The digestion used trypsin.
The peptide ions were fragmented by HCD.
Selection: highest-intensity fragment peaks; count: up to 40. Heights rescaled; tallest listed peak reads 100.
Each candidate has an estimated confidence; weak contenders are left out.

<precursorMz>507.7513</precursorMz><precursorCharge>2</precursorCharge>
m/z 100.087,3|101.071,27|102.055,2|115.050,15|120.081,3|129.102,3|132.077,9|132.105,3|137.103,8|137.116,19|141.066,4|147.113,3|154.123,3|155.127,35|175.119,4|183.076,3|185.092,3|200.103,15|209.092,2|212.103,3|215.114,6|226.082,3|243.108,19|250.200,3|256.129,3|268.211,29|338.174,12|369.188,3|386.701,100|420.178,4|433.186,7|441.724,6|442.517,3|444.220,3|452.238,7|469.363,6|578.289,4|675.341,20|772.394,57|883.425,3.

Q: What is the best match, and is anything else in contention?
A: {"[Carbamyl]-AQPPSSAASR": 0.99}

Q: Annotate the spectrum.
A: 386.701 is y(8) 2+ | 772.394 is y(8) | 101.071 is imm Q | 675.341 is y(7) | 243.108 is b(2) | 115.050 is b(1) | 338.174 is y(7) 2+ | 215.114 is a(2) | 441.724 is y(9)-H2O 2+ | 175.119 is y(1) | 578.289 is y(6) | 185.092 is int. PS | 883.425 is y(9)-NH3 | 226.082 is b(2)-NH3

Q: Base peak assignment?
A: The peak at m/z 386.701 is y(8) 2+: the last 8 residues (PPSSAASR), charge 2+.